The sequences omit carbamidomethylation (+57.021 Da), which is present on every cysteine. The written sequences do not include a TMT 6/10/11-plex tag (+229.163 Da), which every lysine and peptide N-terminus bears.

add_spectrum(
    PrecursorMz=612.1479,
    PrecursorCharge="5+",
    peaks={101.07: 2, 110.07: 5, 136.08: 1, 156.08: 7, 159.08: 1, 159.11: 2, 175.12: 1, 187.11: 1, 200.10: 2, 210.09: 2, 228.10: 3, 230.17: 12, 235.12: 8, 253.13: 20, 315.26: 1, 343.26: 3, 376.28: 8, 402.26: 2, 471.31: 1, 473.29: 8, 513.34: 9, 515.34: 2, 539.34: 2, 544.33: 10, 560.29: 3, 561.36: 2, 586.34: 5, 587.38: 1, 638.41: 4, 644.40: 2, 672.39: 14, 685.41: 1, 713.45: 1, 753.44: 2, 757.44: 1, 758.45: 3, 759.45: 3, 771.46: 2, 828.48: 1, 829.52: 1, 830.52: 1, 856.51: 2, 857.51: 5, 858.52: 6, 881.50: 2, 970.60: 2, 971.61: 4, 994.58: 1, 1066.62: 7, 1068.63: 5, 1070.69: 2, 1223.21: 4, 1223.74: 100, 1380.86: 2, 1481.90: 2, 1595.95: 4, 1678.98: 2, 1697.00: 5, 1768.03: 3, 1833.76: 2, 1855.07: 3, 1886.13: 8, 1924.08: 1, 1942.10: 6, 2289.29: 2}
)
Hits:
  TAAAQVGTSVSSATNTSTRPIITVHK (near certain, 99%)
Mods: only the fixed ones
Molecular formula: C125[13C]8H228N36[15N]2O43
Calculated monoisotopic mass: 3055.7032 Da
Mass error: -0.0 ppm
Share of listed intensity explained: 32%
Bonds covered: 16 of 25
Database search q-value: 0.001
Source protein: Host cell factor 1 (HCFC1, P51610)
Position in protein: 612-637
Organism: Homo sapiens
Precursor neutral mass: 3055.703 Da
Identified fragments: 101.07 = immonium Q, 110.07 = immonium H, 230.17 = tag ion, 376.28 = y_1, 402.26 = b_2, 473.29 = b_3, 513.34 = y_2, 544.33 = b_4, 638.41 = y_9-H2O²⁺, 644.40 = a_5, 672.39 = b_5, 713.45 = y_4, 771.46 = b_6, 828.48 = b_7, 1380.86 = y_10, 1481.90 = y_11, 1595.95 = y_12, 1678.98 = y_13-H2O, 1697.00 = y_13, 1768.03 = y_14, 1855.07 = y_15, 1924.08 = y_16-H2O, 1942.10 = y_16

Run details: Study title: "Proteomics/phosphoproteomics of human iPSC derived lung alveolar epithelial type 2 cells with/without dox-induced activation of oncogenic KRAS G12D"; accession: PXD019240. The sample was prepared from Homo sapiens. Sample conditions: strain: iPSC line with NKX2-1 GFP and SFTPC tdTomato reporters; material: iPSC-derived alveolar epithelial type 2 cells; genotype: doxycycline-inducible KRAS G12D in AAVS1; extract: whole proteome; tmt mix: doxycycline vs vehicle. The digest was prepared with trypsin. Spectrometer: Q Exactive HF-X. Fragment m/z values are singly charged equivalents where a charge could be assigned, and as recorded otherwise.